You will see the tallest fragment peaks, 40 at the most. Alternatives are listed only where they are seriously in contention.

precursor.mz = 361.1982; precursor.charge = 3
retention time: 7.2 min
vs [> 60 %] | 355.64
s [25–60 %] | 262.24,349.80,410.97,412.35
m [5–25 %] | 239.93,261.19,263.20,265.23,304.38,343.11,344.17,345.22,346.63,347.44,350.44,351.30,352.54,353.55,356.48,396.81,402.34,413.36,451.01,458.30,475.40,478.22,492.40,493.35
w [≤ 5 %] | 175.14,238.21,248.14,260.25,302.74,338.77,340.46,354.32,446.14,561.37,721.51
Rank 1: LHVQENVSR - 0.95
Chemical formula: C45H76N16O15 | Calculated monoisotopic mass: 1080.5676 Da | Error: +4.8 ppm | Cleavages seen: 6 of 8 | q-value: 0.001 | Neutral mass: 1080.573 Da | Residues whose order the peaks leave open: L1-V3
Labelled peaks: 175.14 = y1, 238.21 = y4++, 239.93 = b4++, 262.24 = y2, 302.74 = y5++, 304.38 = b5++, 350.44 = b3, 352.54 = b6-H2O++, 355.64 = parent-H2O+++, 410.97 = b7++, 458.30 = y4-NH3, 475.40 = y4, 478.22 = b4, 721.51 = b6

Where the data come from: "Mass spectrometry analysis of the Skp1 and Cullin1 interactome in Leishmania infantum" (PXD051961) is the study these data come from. Source organism: Leishmania infantum. Conditions of this sample: material: promastigote cells; genotype: 3xmyc-mCherry::CUL1 tagged; treatment: anti-myc pull-down, bait CUL1; extract: anti-myc immunoprecipitate, on-bead tryptic digest. The digest was prepared with trypsin. How were the spectra acquired? On LTQ Orbitrap Velos, using CID. Fragment m/z values are accurate only to about 0.5.